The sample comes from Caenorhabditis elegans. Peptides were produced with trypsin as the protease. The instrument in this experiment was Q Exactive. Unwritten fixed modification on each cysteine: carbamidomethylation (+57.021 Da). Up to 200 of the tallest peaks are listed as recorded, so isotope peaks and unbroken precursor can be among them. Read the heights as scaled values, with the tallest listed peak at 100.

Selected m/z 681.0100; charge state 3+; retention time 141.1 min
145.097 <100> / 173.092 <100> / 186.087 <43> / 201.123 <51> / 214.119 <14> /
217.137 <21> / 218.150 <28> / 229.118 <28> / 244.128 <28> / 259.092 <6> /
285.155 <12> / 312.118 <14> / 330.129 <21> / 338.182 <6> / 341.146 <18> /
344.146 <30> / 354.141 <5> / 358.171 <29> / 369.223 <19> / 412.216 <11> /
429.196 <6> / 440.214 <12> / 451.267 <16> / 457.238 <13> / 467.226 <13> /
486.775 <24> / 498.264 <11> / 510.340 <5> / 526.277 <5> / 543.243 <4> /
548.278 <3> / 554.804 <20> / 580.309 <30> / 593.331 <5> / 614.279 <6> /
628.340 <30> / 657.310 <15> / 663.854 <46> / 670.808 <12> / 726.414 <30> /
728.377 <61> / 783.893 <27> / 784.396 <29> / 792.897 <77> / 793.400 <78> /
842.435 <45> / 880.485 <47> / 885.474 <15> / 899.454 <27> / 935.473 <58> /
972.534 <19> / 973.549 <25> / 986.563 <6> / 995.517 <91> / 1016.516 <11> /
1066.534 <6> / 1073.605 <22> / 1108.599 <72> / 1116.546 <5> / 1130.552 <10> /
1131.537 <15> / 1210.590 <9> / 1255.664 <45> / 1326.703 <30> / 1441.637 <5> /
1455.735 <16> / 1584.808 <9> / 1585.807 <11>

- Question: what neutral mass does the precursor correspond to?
  2040.008 Da, where the mass equals 3 times (m/z − 1.00728).

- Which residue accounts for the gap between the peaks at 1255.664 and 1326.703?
  Gap 71.039: alanine (A), residue mass 71.037.

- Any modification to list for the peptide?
  The answer is no.

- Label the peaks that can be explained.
    145.097 a2
  173.092 b2
  186.087 int AN
  201.123 int VE-CO
  214.119 int NV
  229.118 int VE
  244.128 b3
  259.092 int EE
  285.155 int ANV
  312.118 int EEA-H2O
  330.129 int EEA
  338.182 y2
  341.146 b4-NH3
  358.171 b4
  429.196 int VEEA
  440.214 b5-NH3
  451.267 y3
  457.238 b5
  498.264 y8++
  554.804 y9++
  580.309 y4
  628.340 y10++
  663.854 y11++
  728.377 y12++
  783.893 y13-H2O++
  784.396 y13-NH3++
  792.897 y13++
  793.400 y13++ iso1
  842.435 y14++
  880.485 y7
  899.454 y15++
  995.517 y8
  1108.599 y9
  1255.664 y10
  1326.703 y11
  1455.735 y12
  1584.808 y13
  1585.807 y13 iso1

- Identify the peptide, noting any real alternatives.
  TAANVEEAFIDTAKEIYR
Certainty: 0.99

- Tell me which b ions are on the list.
  b2, b3, b4 and b5.